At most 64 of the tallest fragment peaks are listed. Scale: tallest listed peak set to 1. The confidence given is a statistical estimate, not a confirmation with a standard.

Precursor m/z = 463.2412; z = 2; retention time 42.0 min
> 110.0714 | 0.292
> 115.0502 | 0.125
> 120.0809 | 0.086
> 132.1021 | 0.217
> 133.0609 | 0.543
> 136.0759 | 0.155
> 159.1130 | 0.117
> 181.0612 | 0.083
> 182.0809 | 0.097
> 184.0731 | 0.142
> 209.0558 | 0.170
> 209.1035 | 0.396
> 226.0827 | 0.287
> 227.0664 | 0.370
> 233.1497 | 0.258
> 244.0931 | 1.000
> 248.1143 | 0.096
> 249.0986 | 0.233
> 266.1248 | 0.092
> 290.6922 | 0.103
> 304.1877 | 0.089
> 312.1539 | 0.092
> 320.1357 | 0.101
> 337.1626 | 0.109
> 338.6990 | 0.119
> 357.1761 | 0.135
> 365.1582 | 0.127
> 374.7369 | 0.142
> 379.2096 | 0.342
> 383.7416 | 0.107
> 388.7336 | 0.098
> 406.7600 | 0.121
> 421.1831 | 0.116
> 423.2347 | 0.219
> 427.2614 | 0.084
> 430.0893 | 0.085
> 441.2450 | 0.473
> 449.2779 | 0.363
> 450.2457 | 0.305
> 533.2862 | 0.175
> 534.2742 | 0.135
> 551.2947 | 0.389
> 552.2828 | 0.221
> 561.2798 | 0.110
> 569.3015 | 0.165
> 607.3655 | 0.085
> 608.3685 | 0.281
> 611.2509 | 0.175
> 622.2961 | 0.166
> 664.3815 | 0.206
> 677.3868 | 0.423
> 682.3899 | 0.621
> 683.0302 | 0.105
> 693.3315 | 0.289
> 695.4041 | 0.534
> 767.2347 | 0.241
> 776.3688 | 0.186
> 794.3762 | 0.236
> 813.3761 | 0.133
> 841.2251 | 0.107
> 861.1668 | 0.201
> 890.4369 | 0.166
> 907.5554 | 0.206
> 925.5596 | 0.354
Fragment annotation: 132.1021 y(1) +L, 233.1497 y(2) +T, 304.1877 y(3) +A, 441.2450 y(4) +H, 569.3015 y(5) +Q, 682.3899 y(6) +L, 244.0931 b(2) +DQ, 357.1761 b(3) +L, 622.2961 b(5) +QH, 693.3315 b(6) +A, 794.3762 b(7) +T, 423.2347 y(4)-H2O, 551.2947 y(5)-H2O, 552.2828 y(5)-NH3, 664.3815 y(6)-H2O, 226.0827 b(2)-H2O, 227.0664 b(2)-NH3, 776.3688 b(7)-H2O, 209.1035 int. HA, 266.1248 int. QH, 337.1626 int. QHA, 379.2096 int. LQH, 450.2457 int. LQHA, 110.0714 Imm-H
Possible identities:
1. DQLQHATL - 99%
Calculated mass: 924.4665 Da | Backbone bonds with an ion: 6 of 7 | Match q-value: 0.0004 | Species: Homo sapiens

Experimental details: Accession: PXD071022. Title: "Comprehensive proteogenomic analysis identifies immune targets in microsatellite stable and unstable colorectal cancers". The sample was obtained from Homo sapiens. Conditions of this sample: material: primary tumor tissue (colon); clinical group: colorectal adenocarcinoma; extract: HLA class I peptides (W6/32 immunoprecipitation). No enzymatic digestion preceded the measurement of these peptides. Run on Orbitrap Ascend.